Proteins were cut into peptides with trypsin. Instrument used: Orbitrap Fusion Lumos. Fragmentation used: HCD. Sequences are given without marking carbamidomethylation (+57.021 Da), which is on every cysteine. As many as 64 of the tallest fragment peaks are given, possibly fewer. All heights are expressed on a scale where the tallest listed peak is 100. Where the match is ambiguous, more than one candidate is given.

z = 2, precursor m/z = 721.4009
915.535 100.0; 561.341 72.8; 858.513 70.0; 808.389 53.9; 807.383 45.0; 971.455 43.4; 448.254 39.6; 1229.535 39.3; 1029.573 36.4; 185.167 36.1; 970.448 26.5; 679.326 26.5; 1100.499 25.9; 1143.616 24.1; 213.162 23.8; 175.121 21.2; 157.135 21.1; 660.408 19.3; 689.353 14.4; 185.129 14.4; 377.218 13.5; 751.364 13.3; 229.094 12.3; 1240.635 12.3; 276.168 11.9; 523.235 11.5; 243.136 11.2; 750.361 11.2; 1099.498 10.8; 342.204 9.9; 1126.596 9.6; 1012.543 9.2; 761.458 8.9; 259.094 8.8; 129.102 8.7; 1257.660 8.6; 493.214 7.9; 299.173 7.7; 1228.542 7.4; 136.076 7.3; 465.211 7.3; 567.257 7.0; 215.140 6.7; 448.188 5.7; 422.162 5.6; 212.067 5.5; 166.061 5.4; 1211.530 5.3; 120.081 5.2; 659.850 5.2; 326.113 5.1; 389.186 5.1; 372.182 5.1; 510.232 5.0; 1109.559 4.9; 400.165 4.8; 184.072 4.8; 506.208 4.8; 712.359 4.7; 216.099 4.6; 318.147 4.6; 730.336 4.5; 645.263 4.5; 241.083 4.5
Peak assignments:
m/z 157.135: a2
m/z 175.121: y1
m/z 185.129: b2
m/z 185.167: internal-VI-CO
m/z 213.162: internal-VI
m/z 229.094: internal-NN
m/z 276.168: y2
m/z 299.173: b3
m/z 377.218: y3
m/z 448.254: y4
m/z 510.232: b5-NH3
m/z 561.341: y5
m/z 567.257: b6-NH3
m/z 660.408: y6
m/z 761.458: y7
m/z 858.513: y8
m/z 915.535: y9
m/z 1012.543: y10-NH3
m/z 1029.573: y10
m/z 1126.596: y11-NH3
m/z 1143.616: y11
m/z 1240.635: y12-NH3
m/z 1257.660: y12
Suggested sequence: ALNNNGPTVIATTR
P(correct): 99%
Elemental formula: C60H104N20O21
Calculated monoisotopic mass: 1440.7685 Da
Mass error: +13.0 ppm
Explained intensity: 54%
Bond coverage: 12 of 13
Precursor neutral mass: 1440.787 Da